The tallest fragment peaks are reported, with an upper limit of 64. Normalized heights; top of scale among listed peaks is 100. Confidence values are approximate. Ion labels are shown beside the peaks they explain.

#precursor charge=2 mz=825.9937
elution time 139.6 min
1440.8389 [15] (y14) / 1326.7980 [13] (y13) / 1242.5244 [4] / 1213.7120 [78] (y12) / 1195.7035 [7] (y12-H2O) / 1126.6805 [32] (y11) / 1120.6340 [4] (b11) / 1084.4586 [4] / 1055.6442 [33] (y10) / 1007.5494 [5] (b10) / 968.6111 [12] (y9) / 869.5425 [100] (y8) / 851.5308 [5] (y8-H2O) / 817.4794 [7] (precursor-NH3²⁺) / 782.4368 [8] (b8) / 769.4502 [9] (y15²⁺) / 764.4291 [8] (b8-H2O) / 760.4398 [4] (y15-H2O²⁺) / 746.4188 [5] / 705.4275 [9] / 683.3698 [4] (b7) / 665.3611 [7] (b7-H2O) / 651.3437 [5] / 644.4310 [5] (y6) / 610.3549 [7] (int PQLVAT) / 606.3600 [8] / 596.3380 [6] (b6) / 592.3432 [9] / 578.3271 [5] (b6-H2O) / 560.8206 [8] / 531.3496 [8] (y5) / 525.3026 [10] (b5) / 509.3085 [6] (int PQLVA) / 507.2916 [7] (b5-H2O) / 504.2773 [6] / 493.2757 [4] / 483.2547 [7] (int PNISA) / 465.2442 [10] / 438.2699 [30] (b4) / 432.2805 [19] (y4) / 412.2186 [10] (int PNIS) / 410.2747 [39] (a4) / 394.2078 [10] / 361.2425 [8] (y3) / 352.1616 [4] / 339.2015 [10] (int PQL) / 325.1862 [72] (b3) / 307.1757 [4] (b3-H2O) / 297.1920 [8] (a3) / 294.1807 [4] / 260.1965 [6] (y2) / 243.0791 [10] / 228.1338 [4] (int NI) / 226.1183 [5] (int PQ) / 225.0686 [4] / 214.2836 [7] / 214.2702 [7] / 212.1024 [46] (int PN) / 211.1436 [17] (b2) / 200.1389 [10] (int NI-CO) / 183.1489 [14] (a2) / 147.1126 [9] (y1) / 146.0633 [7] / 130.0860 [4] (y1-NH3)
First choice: LPNISASVPQLVATIK (secure)
Elemental formula: C75H131N19O22
Theoretical neutral mass: 1649.9716 Da
Precursor error: +0.8 ppm
Matched intensity: 85%
Neutral mass: 1649.973 Da
Residues the ladder does not order: P9-Q10

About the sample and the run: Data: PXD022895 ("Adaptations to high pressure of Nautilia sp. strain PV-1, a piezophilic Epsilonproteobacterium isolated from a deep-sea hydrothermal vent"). Sample source (organism): Nautilia sp. PV-1. The sample: strain: PV-1; material: cells; genome: NZ_CP026530. Protein cleavage by trypsin. MS used: Q Exactive HF.